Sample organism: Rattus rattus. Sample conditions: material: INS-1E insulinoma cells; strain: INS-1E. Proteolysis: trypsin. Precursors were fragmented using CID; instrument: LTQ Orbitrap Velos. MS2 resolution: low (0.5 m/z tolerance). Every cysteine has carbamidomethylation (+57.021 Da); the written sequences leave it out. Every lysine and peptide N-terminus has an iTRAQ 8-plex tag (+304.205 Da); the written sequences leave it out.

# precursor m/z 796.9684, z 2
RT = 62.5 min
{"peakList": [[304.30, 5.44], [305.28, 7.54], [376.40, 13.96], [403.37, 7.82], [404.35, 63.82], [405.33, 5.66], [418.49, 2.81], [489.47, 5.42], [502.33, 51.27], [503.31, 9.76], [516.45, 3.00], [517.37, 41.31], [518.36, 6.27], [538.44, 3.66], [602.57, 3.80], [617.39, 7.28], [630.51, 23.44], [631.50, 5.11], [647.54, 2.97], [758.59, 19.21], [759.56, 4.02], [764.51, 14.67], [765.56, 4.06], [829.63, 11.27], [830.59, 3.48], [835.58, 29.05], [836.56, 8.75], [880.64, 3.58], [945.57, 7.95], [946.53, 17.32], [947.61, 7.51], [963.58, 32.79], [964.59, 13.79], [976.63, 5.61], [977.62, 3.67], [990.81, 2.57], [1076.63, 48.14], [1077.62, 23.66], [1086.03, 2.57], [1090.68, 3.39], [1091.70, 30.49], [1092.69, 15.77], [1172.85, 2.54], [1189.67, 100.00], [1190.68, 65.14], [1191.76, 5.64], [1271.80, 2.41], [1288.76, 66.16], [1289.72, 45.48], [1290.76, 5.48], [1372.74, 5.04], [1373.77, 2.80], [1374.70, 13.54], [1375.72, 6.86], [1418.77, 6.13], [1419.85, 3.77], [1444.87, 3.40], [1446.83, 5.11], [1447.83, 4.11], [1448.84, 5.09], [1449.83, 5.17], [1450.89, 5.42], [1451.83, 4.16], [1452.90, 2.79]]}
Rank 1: VLLQAFDVVER
Conf.: 99%
Not ruled out: none
Modified residues: only the fixed ones
Molecular formula: C66[13C]7H121N18[15N]O20
Calculated mass: 1591.9240 Da
Backbone bonds with an ion: 10 of 10
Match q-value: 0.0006
Stretches of unproven order: none
Peaks accounted for: 304.30 (y2+); 376.40 (a1+); 403.37 (y3+); 404.35 (b1+); 405.33 (b1+ M+1); 489.47 (a2+); 502.33 (y4+); 503.31 (y4+ M+1); 517.37 (b2+); 518.36 (b2+ M+1); 602.57 (a3+); 617.39 (y5+); 630.51 (b3+); 631.50 (b3+ M+1); 758.59 (b4+); 759.56 (b4+ M+1); 764.51 (y6+); 765.56 (y6+ M+1); 829.63 (b5+); 830.59 (b5+ M+1); 835.58 (y7+); 836.56 (y7+ M+1); 945.57 (y8-H2O+); 946.53 (y8-NH3+); 947.61 (y8-NH3+ M+1); 963.58 (y8+); 964.59 (y8+ M+1); 976.63 (b6+); 977.62 (b6+ M+1); 1076.63 (y9+); 1077.62 (y9+ M+1); 1091.70 (b7+); 1092.69 (b7+ M+1); 1172.85 (b8-H2O+); 1189.67 (y10+); 1271.80 (b9-H2O+); 1418.77 (b10+); 1419.85 (b10+ M+1)